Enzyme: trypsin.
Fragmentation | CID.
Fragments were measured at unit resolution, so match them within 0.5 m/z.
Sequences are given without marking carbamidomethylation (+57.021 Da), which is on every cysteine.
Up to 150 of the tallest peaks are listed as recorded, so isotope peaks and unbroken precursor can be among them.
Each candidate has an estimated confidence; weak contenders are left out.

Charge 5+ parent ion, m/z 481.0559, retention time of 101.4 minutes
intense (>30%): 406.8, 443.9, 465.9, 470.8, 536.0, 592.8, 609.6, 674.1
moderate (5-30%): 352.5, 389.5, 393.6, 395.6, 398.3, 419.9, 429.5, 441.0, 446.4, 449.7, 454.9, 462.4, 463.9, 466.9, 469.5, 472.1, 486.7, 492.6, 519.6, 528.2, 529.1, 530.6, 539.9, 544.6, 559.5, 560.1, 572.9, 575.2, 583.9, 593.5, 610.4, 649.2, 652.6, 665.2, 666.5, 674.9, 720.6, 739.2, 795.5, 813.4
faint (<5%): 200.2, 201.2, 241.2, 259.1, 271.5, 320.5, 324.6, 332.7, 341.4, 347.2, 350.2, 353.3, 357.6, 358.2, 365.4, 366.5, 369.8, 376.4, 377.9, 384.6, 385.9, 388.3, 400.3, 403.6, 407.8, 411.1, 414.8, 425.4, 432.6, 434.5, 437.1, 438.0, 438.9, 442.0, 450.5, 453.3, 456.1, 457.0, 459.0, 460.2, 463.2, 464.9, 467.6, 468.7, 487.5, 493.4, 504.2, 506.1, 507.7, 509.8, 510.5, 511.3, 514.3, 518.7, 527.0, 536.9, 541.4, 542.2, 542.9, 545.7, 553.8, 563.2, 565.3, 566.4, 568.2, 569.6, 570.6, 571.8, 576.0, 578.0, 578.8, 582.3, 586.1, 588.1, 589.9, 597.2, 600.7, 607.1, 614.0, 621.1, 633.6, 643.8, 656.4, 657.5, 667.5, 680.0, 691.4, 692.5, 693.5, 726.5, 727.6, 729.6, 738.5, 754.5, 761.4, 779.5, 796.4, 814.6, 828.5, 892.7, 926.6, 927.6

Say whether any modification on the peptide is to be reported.
No reportable modification.

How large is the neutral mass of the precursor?
2400.243 Da, from (m/z − 1.00728) × 5.

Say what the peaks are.
609.6 = y10²⁺ | 536.0 = y9²⁺ | 674.1 = y11²⁺ | 406.8 = y10³⁺ | 592.8 = b10²⁺ | 528.2 = y4 or b9²⁺ | 559.5 = y14³⁺ | 463.9 = b8²⁺ | 530.6 = y13³⁺ | 449.7 = y11³⁺ | 813.4 = b7 | 666.5 = b11²⁺ | 462.4 = b4 | 583.9 = b10-H2O²⁺ | 463.2 = b4+i | 814.6 = b7+i | 400.3 = y3

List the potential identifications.
NIHPTYSLEEFVNSLEKPRK, probability 99%

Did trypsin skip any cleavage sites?
Cleavage did not occur after R19; the total is 1.

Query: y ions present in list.
y3, y9, y10, y11, y13 and y14.

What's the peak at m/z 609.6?
m/z 609.6 is assigned as y10²⁺, that is, the last 10 residues (FVNSLEKPRK), charge 2+.

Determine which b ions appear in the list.
b4, b7, b8, b10 and b11.